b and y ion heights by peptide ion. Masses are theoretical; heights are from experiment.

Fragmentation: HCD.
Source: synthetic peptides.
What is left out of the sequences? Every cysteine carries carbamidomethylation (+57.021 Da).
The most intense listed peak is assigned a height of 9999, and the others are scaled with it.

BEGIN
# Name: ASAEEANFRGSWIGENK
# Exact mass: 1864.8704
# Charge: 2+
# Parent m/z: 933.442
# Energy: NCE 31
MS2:
147.113: 1875 "y_1"
159.076: 1250 "b_2"
230.114: 1250 "b_3"
261.156: 8749 "y_2"
359.156: 1250 "b_4"
390.198: 1250 "y_3"
447.220: 9999 "y_4"
488.199: 625 "b_5"
560.304: 3750 "y_5"
689.847: 1875 "y_12++"
746.383: 1250 "y_6"
754.368: 2500 "y_13++"
818.889: 1250 "y_14++"
854.408: 2500 "y_15++"
890.437: 1250 "y_8"
897.924: 1250 "y_16++"
976.448: 1875 "b_9"
1046.538: 1250 "y_9"
1120.502: 2500 "b_11"
1193.606: 1250 "y_10"
1306.581: 3750 "b_12"
1378.686: 1875 "y_12"
1419.665: 5000 "b_13"
1476.687: 1250 "b_14"
1507.729: 1250 "y_13"
1605.729: 3125 "b_15"
END

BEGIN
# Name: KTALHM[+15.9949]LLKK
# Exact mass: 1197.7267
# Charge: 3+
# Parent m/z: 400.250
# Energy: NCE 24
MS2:
147.113: 2571 "y_1"
275.208: 571 "y_2"
276.169: 1428 "b_5++"
324.709: 571 "y_5++"
349.686: 286 "b_6++"
388.292: 857 "y_3"
393.239: 857 "y_6++"
414.271: 286 "b_4"
449.781: 857 "y_7++"
485.299: 2285 "y_8++"
501.376: 857 "y_4"
526.818: 2285 "b_9++"
535.823: 9999 "y_9++"
551.330: 1142 "b_5"
648.411: 1428 "y_5"
785.470: 286 "y_6"
924.534: 857 "b_8"
END

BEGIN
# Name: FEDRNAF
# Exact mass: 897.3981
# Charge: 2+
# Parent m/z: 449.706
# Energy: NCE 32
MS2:
166.086: 4399 "y_1"
237.123: 400 "y_2"
277.118: 900 "b_2"
507.267: 1899 "y_4"
548.246: 800 "b_4"
622.294: 9799 "y_5"
662.289: 2300 "b_5"
733.326: 3100 "b_6"
751.337: 9999 "y_6"
END